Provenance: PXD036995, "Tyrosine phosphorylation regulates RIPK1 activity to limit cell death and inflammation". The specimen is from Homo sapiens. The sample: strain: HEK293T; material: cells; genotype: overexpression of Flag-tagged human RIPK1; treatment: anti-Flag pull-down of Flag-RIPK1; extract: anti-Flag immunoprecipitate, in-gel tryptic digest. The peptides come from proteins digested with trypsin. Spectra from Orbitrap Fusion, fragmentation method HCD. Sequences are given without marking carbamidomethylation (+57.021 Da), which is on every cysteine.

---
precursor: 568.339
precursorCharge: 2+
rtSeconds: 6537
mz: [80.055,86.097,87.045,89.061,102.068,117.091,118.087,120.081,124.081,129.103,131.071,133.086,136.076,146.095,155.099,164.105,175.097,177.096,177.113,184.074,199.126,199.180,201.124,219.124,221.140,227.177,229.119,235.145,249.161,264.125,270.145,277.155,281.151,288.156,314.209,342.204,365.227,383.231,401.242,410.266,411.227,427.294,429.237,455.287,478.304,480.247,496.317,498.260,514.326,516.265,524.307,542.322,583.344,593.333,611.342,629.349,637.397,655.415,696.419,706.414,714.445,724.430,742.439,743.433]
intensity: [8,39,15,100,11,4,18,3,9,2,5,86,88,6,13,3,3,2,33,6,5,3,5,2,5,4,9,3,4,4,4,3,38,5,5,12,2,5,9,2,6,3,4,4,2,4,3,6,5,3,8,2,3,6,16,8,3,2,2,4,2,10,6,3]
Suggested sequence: IDLLSSLIYV, probability 0.99
Modifications: none; Formula: C54H90N10O16; Monoisotopic mass: 1134.6536 Da; Explained intensity: 43%; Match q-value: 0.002; Organism: Homo sapiens; Precursor neutral mass: 1134.663 Da; Specificity: one end was not made by the enzyme; Order not shown by the fragments: I1-D2
Interpreted peaks: 136.076 immonium Y; 86.097 immonium L/I; 281.151 y2; 118.087 y1; 611.342 b6-H2O; 342.204 b3; 724.430 b7-H2O; 229.119 b2; 401.242 internal-LLSS; 629.349 b6; 524.307 b5-H2O; 742.439 b7; 314.209 a3; 514.326 a5; 201.124 a2; 288.156 internal-LSS; 455.287 b4; 429.237 internal-DLLS; 270.145 internal-LSS-H2O; 427.294 a4; 542.322 b5; 714.445 a7